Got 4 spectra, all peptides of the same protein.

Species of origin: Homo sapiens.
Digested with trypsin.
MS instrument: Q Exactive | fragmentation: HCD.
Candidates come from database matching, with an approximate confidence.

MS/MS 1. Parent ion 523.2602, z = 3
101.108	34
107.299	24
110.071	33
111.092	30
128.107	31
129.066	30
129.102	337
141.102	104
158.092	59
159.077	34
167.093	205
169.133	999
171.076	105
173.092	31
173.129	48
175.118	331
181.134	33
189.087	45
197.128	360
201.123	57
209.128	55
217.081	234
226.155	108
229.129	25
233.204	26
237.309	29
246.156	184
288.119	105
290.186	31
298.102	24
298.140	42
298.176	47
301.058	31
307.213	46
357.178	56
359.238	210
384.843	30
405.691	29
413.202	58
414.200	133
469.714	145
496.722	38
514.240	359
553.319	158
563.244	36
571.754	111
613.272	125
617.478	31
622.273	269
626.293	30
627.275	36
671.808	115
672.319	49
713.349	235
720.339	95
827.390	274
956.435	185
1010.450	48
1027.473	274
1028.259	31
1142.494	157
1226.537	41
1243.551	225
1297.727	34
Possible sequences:
* KPVTDAENC[+57.0215]H[+57.0215]LAR [highly likely]
Explained peaks: 101.108 (a1) | 110.071 (H immonium) | 158.092 (y1-NH3) | 169.133 (int(PV-CO)) | 173.129 (int(VT-CO)) | 175.118 (y1) | 189.087 (int(TD-CO)) | 197.128 (int(PV)) | 201.123 (int(VT)) | 209.128 (b2-NH3) | 217.081 (int(TD)) | 226.155 (b2) | 229.129 (y2-NH3) | 246.156 (y2) | 288.119 (int(TDA)) | 298.176 (int(PVT)) | 307.213 (b3-H2O) | 357.178 (y5^2) | 359.238 (y3) | 405.691 (y6-NH3^2) | 413.202 (int(PVTD)) | 414.200 (y6^2) | 469.714 (y7-H2O^2) | 514.240 (y8^2) | 553.319 (y4) | 563.244 (y9-NH3^2) | 571.754 (y9^2) | 613.272 (y10-H2O^2) | 622.273 (y10^2) | 671.808 (y11^2) | 713.349 (y5) | 720.339 (y12^2) | 827.390 (y6) | 956.435 (y7) | 1010.450 (y8-NH3) | 1027.473 (y8) | 1142.494 (y9) | 1243.551 (y10)

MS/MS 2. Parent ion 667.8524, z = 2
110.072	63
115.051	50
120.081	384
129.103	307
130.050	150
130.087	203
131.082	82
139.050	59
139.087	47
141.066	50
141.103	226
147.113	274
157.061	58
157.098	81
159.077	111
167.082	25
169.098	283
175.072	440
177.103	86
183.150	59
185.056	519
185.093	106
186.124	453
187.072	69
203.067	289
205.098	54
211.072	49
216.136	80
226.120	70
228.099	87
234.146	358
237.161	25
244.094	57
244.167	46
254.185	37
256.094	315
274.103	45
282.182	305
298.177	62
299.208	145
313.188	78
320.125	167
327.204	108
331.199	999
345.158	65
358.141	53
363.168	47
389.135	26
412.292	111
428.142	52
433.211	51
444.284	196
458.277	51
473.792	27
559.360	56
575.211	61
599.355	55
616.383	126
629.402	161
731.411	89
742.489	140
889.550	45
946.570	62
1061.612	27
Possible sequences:
* DSADGFLK[+57.0215]IPSK [highly likely]
Explained peaks: 120.081 (F immonium) | 129.103 (y1-H2O) | 130.087 (y1-NH3) | 131.082 (int(SA-CO)) | 141.066 (int(SA-H2O)) | 147.113 (y1) | 157.098 (int(PS-CO)) | 159.077 (int(SA)) | 167.082 (int(PS-H2O)) | 175.072 (a2) | 177.103 (int(GF-CO)) | 185.056 (b2-H2O) | 185.093 (int(PS)) | 187.072 (int(AD)) | 203.067 (b2) | 205.098 (int(GF)) | 216.136 (y2-H2O) | 234.146 (y2) | 244.094 (int(ADG)) | 256.094 (b3-H2O) | 274.103 (b3) | 298.177 (int(IPS)) | 299.208 (int(LK[+57.0215])) | 313.188 (y3-H2O) | 320.125 (int(DGF)) | 331.199 (y3) | 389.135 (b4) | 412.292 (int(LK[+57.0215]I)) | 428.142 (b5-H2O) | 433.211 (int(DGFL)) | 444.284 (y4) | 473.792 (y8^2) | 559.360 (int(FLK[+57.0215]I)) | 575.211 (b6-H2O) | 629.402 (y5) | 742.489 (y6) | 889.550 (y7) | 946.570 (y8) | 1061.612 (y9)

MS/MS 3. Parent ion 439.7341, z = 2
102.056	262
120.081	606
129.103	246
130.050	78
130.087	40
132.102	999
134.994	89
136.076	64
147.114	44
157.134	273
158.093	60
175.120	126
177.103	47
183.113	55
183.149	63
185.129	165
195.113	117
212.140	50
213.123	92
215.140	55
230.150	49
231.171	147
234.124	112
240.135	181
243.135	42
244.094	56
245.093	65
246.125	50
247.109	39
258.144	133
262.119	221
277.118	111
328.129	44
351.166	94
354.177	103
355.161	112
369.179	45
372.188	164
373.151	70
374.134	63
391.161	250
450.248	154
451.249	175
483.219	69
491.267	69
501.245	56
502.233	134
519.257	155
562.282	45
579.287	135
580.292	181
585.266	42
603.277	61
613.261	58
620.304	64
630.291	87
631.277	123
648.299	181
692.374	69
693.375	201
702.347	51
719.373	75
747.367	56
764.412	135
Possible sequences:
* KENFEVL [almost certain]
Explained peaks: 102.056 (E immonium) | 120.081 (F immonium) | 132.102 (y1) | 230.150 (a2) | 231.171 (y2) | 234.124 (int(NF-CO)) | 240.135 (b2-H2O) | 244.094 (int(EN)) | 258.144 (b2) | 262.119 (int(NF)) | 277.118 (int(FE)) | 354.177 (b3-H2O) | 355.161 (b3-NH3) | 372.188 (b3) | 373.151 (int(ENF-H2O)) | 391.161 (int(ENF)) | 501.245 (b4-H2O) | 502.233 (b4-NH3) | 519.257 (b4) | 620.304 (a5) | 630.291 (b5-H2O) | 631.277 (b5-NH3) | 648.299 (b5) | 719.373 (a6) | 747.367 (b6)

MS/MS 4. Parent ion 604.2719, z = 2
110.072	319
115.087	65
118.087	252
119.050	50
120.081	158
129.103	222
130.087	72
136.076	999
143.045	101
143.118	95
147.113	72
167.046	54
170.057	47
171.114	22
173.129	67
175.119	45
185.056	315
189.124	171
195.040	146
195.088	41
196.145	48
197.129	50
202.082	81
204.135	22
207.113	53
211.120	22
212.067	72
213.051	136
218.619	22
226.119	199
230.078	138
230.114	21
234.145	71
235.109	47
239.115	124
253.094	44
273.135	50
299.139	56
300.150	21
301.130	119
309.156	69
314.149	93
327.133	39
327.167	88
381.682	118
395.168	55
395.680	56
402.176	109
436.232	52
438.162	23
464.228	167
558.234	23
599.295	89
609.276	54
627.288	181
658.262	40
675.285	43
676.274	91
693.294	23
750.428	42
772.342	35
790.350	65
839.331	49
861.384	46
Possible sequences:
* DNPQTHYYAV [almost certain]
Explained peaks: 110.072 (H immonium) | 118.087 (y1) | 136.076 (Y immonium) | 171.114 (y2-H2O) | 189.124 (y2) | 202.082 (a2) | 212.067 (b2-H2O) | 213.051 (b2-NH3) | 230.078 (b2) | 299.139 (a3) | 309.156 (int(PQT-H2O)) | 327.133 (b3) | 327.167 (int(PQT)) | 402.176 (int(THY)) | 438.162 (b4-NH3) | 464.228 (int(PQTH)) | 627.288 (int(PQTHY)) | 675.285 (b6-H2O) | 676.274 (b6-NH3) | 693.294 (b6) | 790.350 (int(PQTHYY)) | 839.331 (b7-NH3)

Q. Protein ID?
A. Serotransferrin (TF, Q29443, Bos taurus).

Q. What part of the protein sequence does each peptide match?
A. DNPQTHYYAV (107-116), DSADGFLKIPSK (320-331), KENFEVL (582-588), KPVTDAENCHLAR (595-607).

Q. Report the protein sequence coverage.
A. Of 704 residues, they cover 42 (6%).